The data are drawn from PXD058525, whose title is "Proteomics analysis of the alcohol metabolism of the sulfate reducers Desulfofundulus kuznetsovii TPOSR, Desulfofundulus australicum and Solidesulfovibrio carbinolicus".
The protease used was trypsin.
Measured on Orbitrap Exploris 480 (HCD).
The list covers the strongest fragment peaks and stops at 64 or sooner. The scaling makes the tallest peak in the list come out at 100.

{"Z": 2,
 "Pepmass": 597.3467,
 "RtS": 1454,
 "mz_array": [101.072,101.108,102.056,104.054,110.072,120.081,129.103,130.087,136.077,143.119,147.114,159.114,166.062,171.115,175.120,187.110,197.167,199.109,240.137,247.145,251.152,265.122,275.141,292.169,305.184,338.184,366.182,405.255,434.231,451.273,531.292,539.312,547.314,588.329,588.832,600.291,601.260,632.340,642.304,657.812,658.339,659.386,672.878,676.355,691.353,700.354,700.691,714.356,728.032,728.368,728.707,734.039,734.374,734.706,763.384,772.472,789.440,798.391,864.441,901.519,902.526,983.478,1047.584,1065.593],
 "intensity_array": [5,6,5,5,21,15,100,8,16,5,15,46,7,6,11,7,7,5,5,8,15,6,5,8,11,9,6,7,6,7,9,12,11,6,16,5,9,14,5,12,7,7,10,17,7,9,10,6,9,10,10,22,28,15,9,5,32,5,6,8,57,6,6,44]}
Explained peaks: 147.114 -> y1, 305.184 -> y3, 434.231 -> y4, 547.314 -> y5, 676.355 -> y6, 789.440 -> y7, 902.526 -> y8, 1065.593 -> y9, 292.169 -> b2, 405.255 -> b3, 1047.584 -> b9, 129.103 -> y1-H2O, 130.087 -> y1-NH3, 658.339 -> y6-H2O, 275.141 -> b2-NH3, 101.108 -> a1, 588.832 -> p-NH3++, 102.056 -> immonium E, 136.077 -> immonium Y
Sequence: KYLLELEGTK, 0.99
Mods: none
Molecular formula: C55H92N12O17
Theoretical neutral mass: 1192.6703 Da
Precursor mass error: +7.1 ppm
Share of listed intensity explained: 46%
Cleavages seen: 8 of 9
Protein: methylated-DNA--[protein]-cysteine S-methyltransferase (C3Y92_18080, A0A4V0YR97)
Position in protein: 148-157
Residues whose order the peaks leave open: G8-T9